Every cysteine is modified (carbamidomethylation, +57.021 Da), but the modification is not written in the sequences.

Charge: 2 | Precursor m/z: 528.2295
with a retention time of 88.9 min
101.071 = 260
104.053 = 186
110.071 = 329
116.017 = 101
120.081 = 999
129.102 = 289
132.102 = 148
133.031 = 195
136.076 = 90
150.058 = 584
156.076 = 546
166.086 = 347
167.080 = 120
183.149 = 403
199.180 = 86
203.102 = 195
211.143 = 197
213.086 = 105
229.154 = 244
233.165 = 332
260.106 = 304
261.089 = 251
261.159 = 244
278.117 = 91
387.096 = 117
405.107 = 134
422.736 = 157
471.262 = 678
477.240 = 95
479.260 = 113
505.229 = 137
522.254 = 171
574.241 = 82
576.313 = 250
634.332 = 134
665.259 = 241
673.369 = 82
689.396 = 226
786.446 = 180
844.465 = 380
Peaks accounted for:
m/z 150.058: y1 +M
m/z 278.117: y2 +Q
m/z 261.159: b2 +FL
m/z 505.229: b4 +ED
m/z 665.259: b5 +C
m/z 260.106: y2-H2O
m/z 261.089: y2-NH3
m/z 233.165: a2
m/z 387.096: int EDC-H2O
m/z 405.107: int EDC
m/z 101.071: immonium Q
m/z 104.053: immonium M
m/z 120.081: immonium F
Best hit: FLEDCIQM 0.99
Modified residues: only the fixed ones; Theoretical neutral mass: 1054.4464 Da; Backbone bonds with an ion: 5 of 7; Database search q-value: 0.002; Protein: ATP-dependent RNA helicase A (DHX9, Q08211); Residues: 574-581; Neutral mass: 1054.444 Da; Stretches of unproven order: F1-L2, E3-D4

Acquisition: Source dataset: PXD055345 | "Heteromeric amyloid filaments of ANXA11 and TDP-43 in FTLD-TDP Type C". Species: Homo sapiens. Recorded for this sample: material: prefrontal cortex, sarkosyl-insoluble filament extract; clinical group: FTLD-TDP type C; extract: sarkosyl-insoluble, chymotrypsin digest; fraction: 2. Protease used: chymotrypsin. Note that the data were acquired on Q Exactive Plus with HCD fragmentation.